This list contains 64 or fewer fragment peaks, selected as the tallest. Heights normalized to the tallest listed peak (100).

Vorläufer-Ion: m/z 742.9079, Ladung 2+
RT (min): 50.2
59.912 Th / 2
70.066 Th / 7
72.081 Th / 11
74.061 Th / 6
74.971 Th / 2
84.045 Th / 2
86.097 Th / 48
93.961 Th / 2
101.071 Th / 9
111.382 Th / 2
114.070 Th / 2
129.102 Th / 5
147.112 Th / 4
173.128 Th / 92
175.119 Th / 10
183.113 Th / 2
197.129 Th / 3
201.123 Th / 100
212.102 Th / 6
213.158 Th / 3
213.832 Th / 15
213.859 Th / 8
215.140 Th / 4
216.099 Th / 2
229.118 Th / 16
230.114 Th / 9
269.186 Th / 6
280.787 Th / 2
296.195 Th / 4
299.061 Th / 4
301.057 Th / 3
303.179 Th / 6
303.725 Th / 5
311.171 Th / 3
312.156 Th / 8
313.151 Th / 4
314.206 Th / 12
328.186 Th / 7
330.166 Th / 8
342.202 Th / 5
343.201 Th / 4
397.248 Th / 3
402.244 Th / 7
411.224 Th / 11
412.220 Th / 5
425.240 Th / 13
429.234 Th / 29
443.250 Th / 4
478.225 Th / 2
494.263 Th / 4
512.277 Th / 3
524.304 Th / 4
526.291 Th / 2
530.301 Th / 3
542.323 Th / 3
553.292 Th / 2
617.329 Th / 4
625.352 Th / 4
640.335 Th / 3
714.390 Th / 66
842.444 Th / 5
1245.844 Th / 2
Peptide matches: {"TVLDLTQPSQVQR": "firm, 99%"}
Elemental formula: C63H109N19O22 | Calculated mass: 1483.7995 Da | Backbone bonds with an ion: 11 of 12 | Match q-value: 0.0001
Fragment annotation:
y1+	175.119
y2+	303.179
y3+	402.244
y4+	530.301
y5+	617.329
y6+	714.390
y7+	842.444
b2+	201.123
b3+	314.206
b4+	429.234
b5+	542.323
b2-H2O+	183.113
b3-H2O+	296.195
b4-H2O+	411.224
b5-H2O+	524.304
b6-H2O+	625.352
a1+	74.061
a2+	173.128
internal LT-H2O	197.129
internal TQ-H2O	212.102
internal VL	213.158
internal LT	215.140
internal SQ	216.099
internal LD	229.118
internal TQ	230.114
internal DLT-H2O	312.156
internal QPS	313.151
internal VLD	328.186
internal DLT	330.166
internal LDL	342.202
internal PSQV	412.220
internal LDLT	443.250
imm(P)	70.066
imm(V)	72.081
imm(Q-NH3)	84.045
imm(L/I)	86.097
imm(Q)	101.071

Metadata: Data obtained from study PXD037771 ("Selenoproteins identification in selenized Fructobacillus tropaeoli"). Taxonomy: Fructobacillus tropaeoli. The sample: strain: CRL 2034; material: cell-free extract; medium: MRSf; time: 24 h growth; extract: size-exclusion chromatography selenium peak fraction, trypsin digest. Peptides were produced with trypsin as the protease. Fragment spectra were generated by HCD and measured on Q Exactive HF.